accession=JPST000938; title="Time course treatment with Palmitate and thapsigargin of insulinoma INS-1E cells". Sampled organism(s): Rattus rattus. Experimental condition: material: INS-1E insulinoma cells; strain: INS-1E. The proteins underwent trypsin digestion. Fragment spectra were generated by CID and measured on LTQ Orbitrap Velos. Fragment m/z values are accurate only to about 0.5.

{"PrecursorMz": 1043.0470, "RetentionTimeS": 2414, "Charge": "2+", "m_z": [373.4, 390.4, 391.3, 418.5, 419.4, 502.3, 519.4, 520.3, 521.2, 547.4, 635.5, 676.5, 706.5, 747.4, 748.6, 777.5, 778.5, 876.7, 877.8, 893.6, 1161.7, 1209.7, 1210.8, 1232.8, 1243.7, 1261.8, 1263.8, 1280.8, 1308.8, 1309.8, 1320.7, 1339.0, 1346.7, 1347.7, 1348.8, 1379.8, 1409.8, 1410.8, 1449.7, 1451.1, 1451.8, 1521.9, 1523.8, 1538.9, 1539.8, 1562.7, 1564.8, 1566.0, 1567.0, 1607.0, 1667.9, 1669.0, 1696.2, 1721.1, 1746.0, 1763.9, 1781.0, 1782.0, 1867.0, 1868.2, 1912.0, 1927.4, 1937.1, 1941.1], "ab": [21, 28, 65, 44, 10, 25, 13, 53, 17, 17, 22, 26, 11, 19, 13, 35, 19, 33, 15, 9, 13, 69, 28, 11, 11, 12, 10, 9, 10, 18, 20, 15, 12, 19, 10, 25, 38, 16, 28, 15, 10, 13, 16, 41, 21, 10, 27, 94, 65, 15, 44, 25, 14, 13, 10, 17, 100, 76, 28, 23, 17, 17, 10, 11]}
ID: (+304.21)-LEEAEK(+304.21)AADESER (confidence 0.99)
Chemical formula: C73[13C]14H145N23[15N]2O33; Monoisotopic mass: 2084.0847 Da; Precursor mass error: -2.5 ppm; Explained intensity: 62%; Observed mass: 2084.079 Da
Fragment assignments: 1566.0 (b9), 1209.7 (y8), 1567.0 (b9 13C), 391.3 (y3), 520.3 (y4), 418.5 (b1), 1667.9 (y12), 1538.9 (y11), 1409.8 (y10), 777.5 (y7), 876.7 (b5), 390.4 (a1), 1210.8 (y8 13C), 676.5 (b3), 1669.0 (y12 13C), 1379.8 (b7), 502.3 (y4-H2O), 635.5 (y5), 1539.8 (y11 13C), 1320.7 (y9-H2O), 778.5 (y7 13C), 747.4 (b4), 521.2 (y4 13C), 547.4 (b2), 1410.8 (y10 13C), 1451.1 (b8), 877.8 (b5 13C), 1521.9 (y11-NH3), 519.4 (a2), 706.5 (y6), 419.4 (b1 13C), 1308.8 (b6), 1280.8 (a6)